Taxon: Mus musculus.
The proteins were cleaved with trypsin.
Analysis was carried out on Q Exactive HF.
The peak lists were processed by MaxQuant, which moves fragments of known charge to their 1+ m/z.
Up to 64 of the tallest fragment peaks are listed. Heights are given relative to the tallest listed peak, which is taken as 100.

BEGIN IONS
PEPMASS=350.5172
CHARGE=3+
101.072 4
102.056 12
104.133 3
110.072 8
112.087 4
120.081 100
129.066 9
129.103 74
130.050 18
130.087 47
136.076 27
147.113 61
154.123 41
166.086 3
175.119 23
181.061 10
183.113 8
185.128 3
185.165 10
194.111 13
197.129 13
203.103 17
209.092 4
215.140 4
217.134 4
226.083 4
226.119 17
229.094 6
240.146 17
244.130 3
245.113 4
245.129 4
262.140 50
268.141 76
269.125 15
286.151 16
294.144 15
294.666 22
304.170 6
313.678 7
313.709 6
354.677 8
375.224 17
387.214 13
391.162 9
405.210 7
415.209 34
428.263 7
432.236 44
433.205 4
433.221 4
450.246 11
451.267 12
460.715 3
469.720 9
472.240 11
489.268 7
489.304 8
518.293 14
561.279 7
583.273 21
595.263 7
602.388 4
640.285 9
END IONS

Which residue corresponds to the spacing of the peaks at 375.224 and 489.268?
Gap: 114.044 | Match: asparagine (N) | Residue mass: 114.043

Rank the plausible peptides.
ERFQNLDK
Assignment confidence: near certain, 99%

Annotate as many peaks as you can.
immonium Q at 101.072 | a1 at 102.056 | immonium R-NH3 at 112.087 | immonium F at 120.081 | y1-H2O at 129.103 | y1-NH3 at 130.087 | y1 at 147.113 | y2-H2O at 244.130 | y2-NH3 at 245.113 | y2 at 262.140 | b2-H2O at 268.141 | b2-NH3 at 269.125 | b2 at 286.151 | y3 at 375.224 | b3-H2O at 415.209 | internal RFQ at 432.236 | b3 at 433.221 | y4-NH3 at 472.240 | y4 at 489.268 | b4 at 561.279

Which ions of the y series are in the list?
y1, y2, y3 and y4.

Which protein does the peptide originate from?
Actin-related protein 2/3 complex subunit 1B (Arpc1b, Q9WV32), residues 300 to 307 (shared; other genes: 1).